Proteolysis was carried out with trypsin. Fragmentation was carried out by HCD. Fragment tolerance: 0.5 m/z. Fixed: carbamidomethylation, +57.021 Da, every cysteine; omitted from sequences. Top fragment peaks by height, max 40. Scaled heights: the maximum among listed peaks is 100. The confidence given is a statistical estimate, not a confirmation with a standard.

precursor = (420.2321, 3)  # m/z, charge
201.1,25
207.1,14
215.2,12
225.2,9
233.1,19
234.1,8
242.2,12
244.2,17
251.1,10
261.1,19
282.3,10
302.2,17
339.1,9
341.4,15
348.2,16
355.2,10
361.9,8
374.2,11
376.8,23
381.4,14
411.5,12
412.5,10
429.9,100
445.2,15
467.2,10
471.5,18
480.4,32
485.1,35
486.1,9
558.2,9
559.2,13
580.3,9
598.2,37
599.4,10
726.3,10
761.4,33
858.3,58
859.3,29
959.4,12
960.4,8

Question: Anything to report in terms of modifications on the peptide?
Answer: None to report.

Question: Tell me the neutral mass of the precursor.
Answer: Mass (neutral) 1257.674 Da, computed as (m/z − 1.00728) × 3.

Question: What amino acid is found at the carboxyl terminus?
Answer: Lysine, K.

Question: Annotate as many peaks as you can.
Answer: y(2) (261.1), y(3) (348.2), y(4) (485.1), y(5) (598.2), y(6) (761.4), y(7) (858.3), y(7)++ (429.9), y(8) (959.4), y(8)++ (480.4), y(4)-H2O (467.2), y(10)++ or y(5)-H2O (580.3), y(4) isotope (486.1), y(5) isotope (599.4), y(7) isotope (859.3), y(8) isotope (960.4)

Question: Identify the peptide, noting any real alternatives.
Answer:
#1 VSLTPYLHSNK - near certain

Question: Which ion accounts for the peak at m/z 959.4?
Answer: The ion y(8) accounts for m/z 959.4: the last 8 residues (TPYLHSNK), charge 1+.